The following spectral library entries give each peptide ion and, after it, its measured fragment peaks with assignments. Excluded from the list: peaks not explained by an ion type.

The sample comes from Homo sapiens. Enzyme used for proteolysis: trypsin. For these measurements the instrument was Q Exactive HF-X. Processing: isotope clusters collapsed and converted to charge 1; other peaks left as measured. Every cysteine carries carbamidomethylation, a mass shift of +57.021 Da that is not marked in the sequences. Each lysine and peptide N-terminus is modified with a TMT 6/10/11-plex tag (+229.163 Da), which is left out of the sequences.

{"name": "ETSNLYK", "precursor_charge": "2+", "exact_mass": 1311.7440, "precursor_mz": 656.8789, "Mz": [136.076,230.170,331.217,359.212,376.275,432.265,460.260,519.297,539.339,547.292,633.340,647.874,652.423,661.335,746.424,749.437,766.466,774.419,853.498,909.490,937.482,954.547,1312.751], "RelativeIntensity": [1,22,6,9,11,2,4,1,8,3,2,3,3,10,4,2,2,8,4,1,5,5,100], "ann": ["immonium Y","intact tag","a1","b1","y1","a2","b2","a3","y2","b3","a4","precursor-18(2+)","y3","b4","a5","y4-17","y4","b5","y5","a6","b6","y6","precursor"]}
Match probability: 0.99

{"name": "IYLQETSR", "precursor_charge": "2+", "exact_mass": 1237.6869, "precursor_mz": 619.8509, "Mz": [101.071,102.055,112.087,136.076,158.092,175.119,230.170,315.259,343.254,363.198,506.317,747.460,876.502,896.447,1238.695], "RelativeIntensity": [13,28,16,11,22,80,100,13,18,11,19,9,10,17,93], "ann": ["immonium Q","immonium E","immonium R-17","immonium Y","y1-17","y1","intact tag","a1","b1","y3","b2","b4","b5","y7","precursor"]}
Match probability: 0.95

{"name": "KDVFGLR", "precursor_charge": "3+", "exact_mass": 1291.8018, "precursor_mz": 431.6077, "Mz": [112.087,120.081,158.092,175.119,230.170,271.176,328.198,345.224,492.293,591.361,702.455,706.388,801.523,920.597,948.592,1005.614,1292.809], "RelativeIntensity": [4,8,8,29,16,2,3,2,4,15,38,4,12,7,16,33,100], "ann": ["immonium R-17","immonium F","y1-17","y1","intact tag","y2-17","y3-17","y3","y4","y5","b2","y6","b3","a4","b4","b5","precursor"]}
Match probability: 0.99

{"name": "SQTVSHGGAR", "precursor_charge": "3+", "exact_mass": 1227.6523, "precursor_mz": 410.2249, "Mz": [110.071,112.087,175.119,230.170,249.133,360.199,445.263,497.259,528.297,546.309,584.289,645.377], "RelativeIntensity": [100,11,25,20,25,76,57,31,13,57,33,12], "ann": ["immonium H","immonium R-17","y1","intact tag","y5(2+)","y4","b2","y5","b3-18","b3","y6","b4"]}
Match probability: 0.99